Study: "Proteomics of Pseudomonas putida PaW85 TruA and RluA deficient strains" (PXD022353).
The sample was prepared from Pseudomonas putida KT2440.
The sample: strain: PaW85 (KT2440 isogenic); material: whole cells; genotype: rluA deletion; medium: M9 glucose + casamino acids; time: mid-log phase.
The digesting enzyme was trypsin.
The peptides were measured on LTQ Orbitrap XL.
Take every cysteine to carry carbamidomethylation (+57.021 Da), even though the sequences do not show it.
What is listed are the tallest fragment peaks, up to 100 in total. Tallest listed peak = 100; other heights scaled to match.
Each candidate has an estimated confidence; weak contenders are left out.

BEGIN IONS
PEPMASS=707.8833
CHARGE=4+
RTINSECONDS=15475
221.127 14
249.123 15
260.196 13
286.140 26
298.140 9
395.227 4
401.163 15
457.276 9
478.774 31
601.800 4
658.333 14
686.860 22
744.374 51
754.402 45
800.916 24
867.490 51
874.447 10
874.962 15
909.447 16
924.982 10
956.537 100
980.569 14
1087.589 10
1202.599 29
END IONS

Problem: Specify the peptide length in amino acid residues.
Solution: Residue count: 27.

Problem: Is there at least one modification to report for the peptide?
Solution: No, nothing to report.

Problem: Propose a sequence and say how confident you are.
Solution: GKGITPEALLTFIDGLDMPAEAKAELK
Probability correct: 0.90

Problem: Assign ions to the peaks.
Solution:
* 221.127 = TF-CO internal
* 249.123 = TF internal
* 260.196 = y2
* 286.140 = IDG internal
* 298.140 = PEA internal
* 401.163 = DGLD internal
* 457.276 = b5
* 478.774 = y9++
* 601.800 = y11++
* 686.860 = y13++
* 744.374 = y14++
* 754.402 = b8
* 800.916 = y15++
* 867.490 = b9
* 874.447 = y16++
* 924.982 = y17++
* 956.537 = y9
* 980.569 = b10
* 1087.589 = y10
* 1202.599 = y11